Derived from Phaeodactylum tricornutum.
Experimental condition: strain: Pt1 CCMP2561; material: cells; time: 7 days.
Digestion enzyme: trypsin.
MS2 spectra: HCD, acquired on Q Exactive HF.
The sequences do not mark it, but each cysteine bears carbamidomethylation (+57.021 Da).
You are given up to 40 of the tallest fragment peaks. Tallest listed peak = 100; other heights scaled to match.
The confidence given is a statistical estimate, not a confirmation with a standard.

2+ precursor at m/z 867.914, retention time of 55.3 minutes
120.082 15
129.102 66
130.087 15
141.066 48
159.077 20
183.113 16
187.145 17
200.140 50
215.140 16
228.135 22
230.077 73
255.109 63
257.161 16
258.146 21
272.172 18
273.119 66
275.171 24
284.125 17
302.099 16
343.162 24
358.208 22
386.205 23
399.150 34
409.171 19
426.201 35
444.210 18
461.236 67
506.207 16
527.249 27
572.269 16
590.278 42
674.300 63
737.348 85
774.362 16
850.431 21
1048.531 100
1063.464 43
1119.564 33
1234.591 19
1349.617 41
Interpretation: GTNIDDAPTIFEGEQK (prob. 99%)
Modifications: none | Calculated monoisotopic mass: 1733.8108 Da | Explained intensity: 76% | Bond coverage: 11 of 15 | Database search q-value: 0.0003 | Organism: Phaeodactylum tricornutum
Fragment ions: 275.171 (y2+), 461.236 (y4+), 590.278 (y5+), 737.348 (y6+), 850.431 (y7+), 1048.531 (y9+), 1119.564 (y10+), 1234.591 (y11+), 1349.617 (y12+), 159.077 (b2+), 273.119 (b3+), 386.205 (b4+), 129.102 (y1-H2O+), 130.087 (y1-NH3+), 257.161 (y2-H2O+), 258.146 (y2-NH3+), 444.210 (y4-NH3+), 572.269 (y5-H2O+), 141.066 (b2-H2O+), 255.109 (b3-H2O+), 358.208 (a4+), 187.145 (TI-CO internal), 200.140 (NI-CO internal), 215.140 (TI internal), 228.135 (NI internal), 284.125 (DAP internal), 302.099 (DDA internal), 343.162 (NID internal), 399.150 (DDAP internal), 120.082 (F immonium)